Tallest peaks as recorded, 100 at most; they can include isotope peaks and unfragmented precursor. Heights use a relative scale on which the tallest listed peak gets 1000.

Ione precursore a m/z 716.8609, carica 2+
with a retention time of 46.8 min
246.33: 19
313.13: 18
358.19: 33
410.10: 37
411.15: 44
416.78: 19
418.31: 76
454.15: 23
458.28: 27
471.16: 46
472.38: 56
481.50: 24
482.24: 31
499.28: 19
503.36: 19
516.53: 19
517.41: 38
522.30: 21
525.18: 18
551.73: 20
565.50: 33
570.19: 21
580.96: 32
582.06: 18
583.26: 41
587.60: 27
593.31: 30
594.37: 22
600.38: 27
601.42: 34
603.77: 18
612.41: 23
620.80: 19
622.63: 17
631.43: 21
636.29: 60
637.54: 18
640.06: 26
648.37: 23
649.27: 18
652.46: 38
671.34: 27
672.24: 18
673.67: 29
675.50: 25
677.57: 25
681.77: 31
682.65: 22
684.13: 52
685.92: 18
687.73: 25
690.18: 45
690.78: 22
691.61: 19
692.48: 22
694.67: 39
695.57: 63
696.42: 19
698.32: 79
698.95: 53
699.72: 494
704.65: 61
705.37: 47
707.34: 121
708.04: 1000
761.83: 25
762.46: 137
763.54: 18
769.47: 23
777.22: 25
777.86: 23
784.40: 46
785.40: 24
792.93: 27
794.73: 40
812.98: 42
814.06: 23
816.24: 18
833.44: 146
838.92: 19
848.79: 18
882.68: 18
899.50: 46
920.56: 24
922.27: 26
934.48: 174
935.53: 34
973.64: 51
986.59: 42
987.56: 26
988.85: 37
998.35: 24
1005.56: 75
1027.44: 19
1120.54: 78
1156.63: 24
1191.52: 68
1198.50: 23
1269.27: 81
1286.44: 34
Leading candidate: QLADATANMVEAAK (prob. 0.99)
Formula: C59H101N17O22S
Theoretical neutral mass: 1431.7028 Da
Mass error: +3.1 ppm
Matched intensity: 42%
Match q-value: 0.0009
Observed mass: 1431.707 Da
Order taken from the database: Q1-L2, E11-K14
Annotated peaks: y4 (418.31); y5 (517.41); y6 (648.37); y7 (762.46); y8 (833.44); y9 (934.48); y10 (1005.56); y11 (1120.54); y12 (1191.52); b6 (600.38); b7 (671.34); b8 (785.40); y6-NH3 (631.43); b4-NH3 (411.15); b5-NH3 (482.24); b6-NH3 (583.26); b9-NH3 (899.50); b12-NH3 (1198.50); parent-H2O²⁺ (708.04); y7+i (763.54); y9+i (935.53)

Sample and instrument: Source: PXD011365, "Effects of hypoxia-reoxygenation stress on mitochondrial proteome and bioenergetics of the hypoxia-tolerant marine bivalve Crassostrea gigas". The biological source of the sample is Magallana gigas. Experimental condition: material: gill mitochondria. Cleaved with trypsin. Fragmentation technique: CID. Low-resolution MS/MS; allow 0.5 m/z on fragment masses.